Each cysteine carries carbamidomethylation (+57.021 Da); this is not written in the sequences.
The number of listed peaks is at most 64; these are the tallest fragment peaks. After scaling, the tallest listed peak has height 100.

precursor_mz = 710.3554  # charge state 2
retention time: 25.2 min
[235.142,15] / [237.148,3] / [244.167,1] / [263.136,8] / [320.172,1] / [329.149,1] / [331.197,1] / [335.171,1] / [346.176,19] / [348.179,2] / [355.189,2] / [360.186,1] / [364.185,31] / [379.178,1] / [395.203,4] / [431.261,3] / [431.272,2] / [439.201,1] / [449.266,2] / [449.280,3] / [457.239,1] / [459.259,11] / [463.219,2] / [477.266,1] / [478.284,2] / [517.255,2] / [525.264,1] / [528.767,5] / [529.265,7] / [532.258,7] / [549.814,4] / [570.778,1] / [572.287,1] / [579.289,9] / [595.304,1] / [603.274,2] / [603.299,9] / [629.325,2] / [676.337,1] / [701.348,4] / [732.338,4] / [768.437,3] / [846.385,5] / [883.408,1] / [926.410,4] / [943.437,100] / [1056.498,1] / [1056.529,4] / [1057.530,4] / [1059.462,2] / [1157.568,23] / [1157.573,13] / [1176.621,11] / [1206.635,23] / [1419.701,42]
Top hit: YVTLPNEAHGYR - very strong, 99%
Modified residues: none | Bond coverage: 8 of 11 | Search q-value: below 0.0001 | Protein: Aminoacyl peptidase (CCNA_02753, A0A0H3C9W9) | Location: 779-790 | Species: Caulobacter vibrioides | Order not shown by the fragments: Y1-V2, G10-R12
Labelled peaks:
[235.142,15] = a2 / [237.148,3] = none / [244.167,1] = none / [263.136,8] = b2 / [320.172,1] = y2-H2O / [329.149,1] = none / [331.197,1] = none / [335.171,1] = none / [346.176,19] = b3-H2O / [348.179,2] = none / [355.189,2] = none / [360.186,1] = none / [364.185,31] = b3 / [379.178,1] = none / [395.203,4] = y3 / [431.261,3] = none / [431.272,2] = none / [439.201,1] = none / [449.266,2] = none / [449.280,3] = none / [457.239,1] = none / [459.259,11] = b4-H2O / [463.219,2] = y8-H2O^2+ / [477.266,1] = b4 / [478.284,2] = none / [517.255,2] = none / [525.264,1] = none / [528.767,5] = y9^2+ / [529.265,7] = none / [532.258,7] = y4 / [549.814,4] = none / [570.778,1] = y10-NH3^2+ / [572.287,1] = none / [579.289,9] = y10^2+ / [595.304,1] = none / [603.274,2] = none / [603.299,9] = y5 / [629.325,2] = none / [676.337,1] = none / [701.348,4] = p-H2O^2+ / [732.338,4] = y6 / [768.437,3] = none / [846.385,5] = y7 / [883.408,1] = none / [926.410,4] = y8-NH3 / [943.437,100] = y8 / [1056.498,1] = none / [1056.529,4] = y9 / [1057.530,4] = y9 isotope / [1059.462,2] = none / [1157.568,23] = y10 / [1157.573,13] = none / [1176.621,11] = none / [1206.635,23] = none / [1419.701,42] = p

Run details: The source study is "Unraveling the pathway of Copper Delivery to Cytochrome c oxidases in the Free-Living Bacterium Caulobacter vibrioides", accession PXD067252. Organism: Caulobacter vibrioides NA1000. Sample details: strain: NA1000; material: whole cells. Protease: trypsin. Analysis was carried out on timsTOF Pro.